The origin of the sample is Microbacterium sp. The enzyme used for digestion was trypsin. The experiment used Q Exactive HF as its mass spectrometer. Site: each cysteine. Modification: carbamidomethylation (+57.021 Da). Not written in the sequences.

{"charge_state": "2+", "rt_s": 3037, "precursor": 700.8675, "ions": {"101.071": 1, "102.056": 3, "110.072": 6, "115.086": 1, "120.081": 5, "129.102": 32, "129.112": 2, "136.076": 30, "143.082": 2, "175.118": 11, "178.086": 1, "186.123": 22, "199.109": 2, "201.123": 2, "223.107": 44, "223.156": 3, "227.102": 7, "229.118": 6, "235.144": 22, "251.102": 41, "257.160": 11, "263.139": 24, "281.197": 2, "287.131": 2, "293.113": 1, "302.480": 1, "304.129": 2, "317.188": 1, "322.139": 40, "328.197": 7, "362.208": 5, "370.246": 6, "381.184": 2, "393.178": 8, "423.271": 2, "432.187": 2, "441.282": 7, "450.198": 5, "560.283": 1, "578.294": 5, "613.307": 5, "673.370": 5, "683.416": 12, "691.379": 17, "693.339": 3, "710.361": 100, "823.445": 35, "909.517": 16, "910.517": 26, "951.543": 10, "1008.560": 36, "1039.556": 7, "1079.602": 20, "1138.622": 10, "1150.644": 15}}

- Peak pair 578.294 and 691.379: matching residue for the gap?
  Gap of 113.085 observed, consistent with residue mass 113.084 for leucine or isoleucine (L/I).

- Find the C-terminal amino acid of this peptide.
  Arginine, symbol R.

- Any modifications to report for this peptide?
  No, none to report.

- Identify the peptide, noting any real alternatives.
  SYAAGKIPGSFFR
How sure: very high, 99%

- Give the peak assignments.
  internal AA-CO 115.086
imm(F) 120.081
imm(R) 129.112
imm(Y) 136.076
internal AA 143.082
y1 175.118
internal GK 186.123
a2 223.107
b2 251.102
internal AGK 257.160
b3-H2O 304.129
b3 322.139
internal AAGK 328.197
internal AGKI 370.246
b4 393.178
b5-H2O 432.187
b5 450.198
b6-H2O 560.283
b6 578.294
y5 613.307
b7-H2O 673.370
b7 691.379
y6-NH3 693.339
y6 710.361
y7 823.445
y8 951.543
y9 1008.560
y10 1079.602
y11 1150.644

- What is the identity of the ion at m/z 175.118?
  m/z 175.118: y1, the last residue (R), charge 1+.